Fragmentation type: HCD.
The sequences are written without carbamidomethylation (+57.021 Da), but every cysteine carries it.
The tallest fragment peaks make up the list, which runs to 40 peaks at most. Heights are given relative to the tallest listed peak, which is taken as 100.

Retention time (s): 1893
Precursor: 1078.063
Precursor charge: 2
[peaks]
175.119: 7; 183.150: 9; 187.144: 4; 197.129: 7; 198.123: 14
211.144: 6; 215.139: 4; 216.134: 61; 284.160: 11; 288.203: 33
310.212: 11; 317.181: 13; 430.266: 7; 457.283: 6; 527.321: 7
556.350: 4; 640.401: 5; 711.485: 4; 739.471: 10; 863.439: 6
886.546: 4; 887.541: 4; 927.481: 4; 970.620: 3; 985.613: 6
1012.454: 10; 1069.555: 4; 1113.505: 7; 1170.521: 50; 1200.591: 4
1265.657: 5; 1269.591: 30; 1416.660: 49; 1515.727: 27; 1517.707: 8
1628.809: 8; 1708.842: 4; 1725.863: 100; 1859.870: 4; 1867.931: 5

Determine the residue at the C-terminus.
Residue: arginine (R).

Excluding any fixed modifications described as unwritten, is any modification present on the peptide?
No, nothing to report.

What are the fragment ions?
175.119	y1
183.150	int(PI-CO)
187.144	a2
197.129	b2-H2O
198.123	int(SK-H2O)
211.144	int(PI)
215.139	b2
216.134	int(SK)
284.160	b3-H2O
288.203	y2
310.212	int(PIV)
317.181	int(TSK)
430.266	b4
457.283	int(PIVF)
527.321	b5
556.350	int(PIVFV)
640.401	b6
739.471	b7
863.439	y15++
886.546	b8
927.481	y16++
985.613	b9
1012.454	y8
1069.555	precursor-NH3++
1113.505	y9
1170.521	y10
1269.591	y11
1416.660	y12
1515.727	y13
1628.809	y14
1708.842	y15-NH3
1725.863	y15
1867.931	b17

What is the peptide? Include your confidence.
ITSKPIVFVGTGQTYCDLR (prob. 99%)

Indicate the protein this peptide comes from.
Signal recognition particle receptor subunit alpha (SRPRA, P08240), residues 606 to 624.

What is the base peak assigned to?
m/z 1725.863 represents y15, namely the last 15 residues (PIVFVGTGQTYCDLR), charge 1+.

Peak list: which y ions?
y1, y2, y8, y9, y10, y11, y12, y13, y14, y15 and y16.

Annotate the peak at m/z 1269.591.
You are looking at y11 at m/z 1269.591, which corresponds to the last 11 residues (VGTGQTYCDLR), charge 1+.